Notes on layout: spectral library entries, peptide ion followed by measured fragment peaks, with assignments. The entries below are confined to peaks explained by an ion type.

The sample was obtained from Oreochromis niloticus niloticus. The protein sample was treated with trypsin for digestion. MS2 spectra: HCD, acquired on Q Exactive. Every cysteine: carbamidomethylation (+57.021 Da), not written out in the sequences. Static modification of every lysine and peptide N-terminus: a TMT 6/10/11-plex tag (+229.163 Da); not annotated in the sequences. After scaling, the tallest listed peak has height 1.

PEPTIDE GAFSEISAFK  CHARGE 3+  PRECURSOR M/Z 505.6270
mz 102.06 intensity 0.301 <immonium E>
mz 120.08 intensity 0.688 <immonium F>
mz 159.08 intensity 0.096 <int. SA>
mz 183.11 intensity 0.079 <int. IS-H2O>
mz 199.07 intensity 0.093 <int. SE-H2O>
mz 201.12 intensity 0.060 <int. IS>
mz 217.08 intensity 0.038 <int. SE>
mz 230.17 intensity 0.391 <tag ion>
mz 262.18 intensity 0.073 <y2(2+)>
mz 287.19 intensity 0.068 <b1>
mz 330.23 intensity 0.066 <a2>
mz 358.23 intensity 0.206 <b2>
mz 376.28 intensity 0.841 <y1>
mz 477.30 intensity 0.067 <a3>
mz 523.35 intensity 0.727 <y2>
mz 564.33 intensity 0.046 <a4>
mz 574.32 intensity 0.198 <b4-H2O>
mz 592.33 intensity 0.325 <b4>
mz 594.38 intensity 0.302 <y3>
mz 663.40 intensity 0.030 <y4-H2O>
mz 681.42 intensity 0.428 <y4>
mz 693.38 intensity 0.340 <a5>
mz 703.36 intensity 0.075 <b5-H2O>
mz 721.37 intensity 1.000 <b5>
mz 834.46 intensity 0.048 <b6>
mz 903.48 intensity 0.076 <b7-H2O>
mz 921.49 intensity 0.035 <b7>
Match confidence: 0.99

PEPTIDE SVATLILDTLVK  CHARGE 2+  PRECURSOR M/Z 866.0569
mz 201.12 intensity 0.064 <int. LD-CO>
mz 215.14 intensity 0.058 <int. TL>
mz 229.12 intensity 0.069 <int. LD>
mz 230.17 intensity 1.000 <tag ion>
mz 289.21 intensity 0.060 <a1>
mz 317.20 intensity 0.217 <b1>
mz 376.28 intensity 0.760 <y1>
mz 388.28 intensity 0.120 <a2>
mz 416.27 intensity 0.213 <b2>
mz 475.34 intensity 0.171 <y2>
mz 487.31 intensity 0.222 <b3>
mz 570.35 intensity 0.050 <b4-H2O>
mz 588.36 intensity 0.203 <b4>
mz 588.43 intensity 0.060 <y3>
mz 683.43 intensity 0.054 <b5-H2O>
mz 689.48 intensity 0.226 <y4>
mz 701.44 intensity 0.282 <b5>
mz 804.51 intensity 0.092 <y5>
mz 814.52 intensity 0.207 <b6>
mz 917.59 intensity 0.147 <y6>
mz 927.61 intensity 0.053 <b7>
mz 1030.67 intensity 0.098 <y7>
mz 1042.63 intensity 0.129 <b8>
mz 1143.76 intensity 0.054 <y8>
mz 1244.80 intensity 0.073 <y9>
mz 1315.83 intensity 0.053 <y10>
Match confidence: 0.99

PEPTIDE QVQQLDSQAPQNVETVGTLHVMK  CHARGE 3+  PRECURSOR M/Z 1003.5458
mz 101.07 intensity 0.241 <immonium Q>
mz 110.07 intensity 0.397 <immonium H>
mz 186.12 intensity 0.104 <int. NV-CO>
mz 198.12 intensity 0.109 <int. PQ-CO>
mz 209.14 intensity 0.110 <int. HV-CO>
mz 214.12 intensity 0.083 <int. NV>
mz 216.10 intensity 0.088 <int. SQ>
mz 226.12 intensity 0.556 <int. PQ>
mz 229.12 intensity 0.072 <int. LD>
mz 230.17 intensity 0.418 <tag ion>
mz 237.13 intensity 0.080 <int. HV>
mz 251.15 intensity 0.092 <int. LH>
mz 330.23 intensity 0.099 <a1>
mz 340.16 intensity 0.590 <int. PQN>
mz 358.23 intensity 0.423 <b1>
mz 372.22 intensity 0.198 <y4(2+)>
mz 376.28 intensity 0.396 <y1>
mz 429.30 intensity 0.079 <a2>
mz 439.23 intensity 0.286 <int. PQNV>
mz 457.30 intensity 0.437 <b2>
mz 507.32 intensity 0.999 <y2>
mz 507.80 intensity 0.089 <y7(2+)>
mz 568.27 intensity 0.124 <int. PQNVE>
mz 585.36 intensity 0.468 <b3>
mz 606.38 intensity 0.628 <y3>
mz 685.42 intensity 0.084 <a4>
mz 713.41 intensity 0.541 <b4>
mz 743.44 intensity 0.709 <y4>
mz 826.50 intensity 0.319 <b5>
mz 856.53 intensity 0.180 <y5>
mz 891.49 intensity 0.123 <y14(2+)>
mz 941.52 intensity 0.577 <b6>
mz 957.58 intensity 0.109 <y6>
mz 1014.59 intensity 0.544 <y7>
mz 1028.55 intensity 0.213 <b7>
mz 1113.66 intensity 0.149 <y8>
mz 1128.62 intensity 0.121 <a8>
mz 1138.60 intensity 0.118 <b8-H2O>
mz 1156.61 intensity 0.611 <b8>
mz 1210.63 intensity 0.089 <b9-NH3>
mz 1214.71 intensity 0.225 <y9>
mz 1227.65 intensity 1.000 <b9>
mz 1343.75 intensity 0.217 <y10>
mz 1442.82 intensity 0.070 <y11>
mz 1781.97 intensity 0.090 <y14>
Match confidence: 0.99

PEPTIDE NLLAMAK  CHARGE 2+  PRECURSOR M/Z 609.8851
mz 104.05 intensity 0.023 <immonium M>
mz 230.17 intensity 1.000 <tag ion>
mz 316.22 intensity 0.109 <a1>
mz 344.21 intensity 0.490 <b1>
mz 376.28 intensity 0.346 <y1>
mz 429.30 intensity 0.178 <a2>
mz 447.31 intensity 0.209 <y2>
mz 457.30 intensity 0.386 <b2>
mz 542.39 intensity 0.049 <a3>
mz 570.38 intensity 0.276 <b3>
mz 578.35 intensity 0.178 <y3>
mz 601.37 intensity 0.064 <parent-NH3(2+)>
mz 613.42 intensity 0.023 <a4>
mz 641.42 intensity 0.257 <b4>
mz 649.39 intensity 0.280 <y4>
mz 744.47 intensity 0.021 <a5>
mz 762.48 intensity 0.168 <y5>
mz 772.46 intensity 0.129 <b5>
mz 843.49 intensity 0.065 <b6>
mz 875.56 intensity 0.082 <y6>
Match confidence: 0.99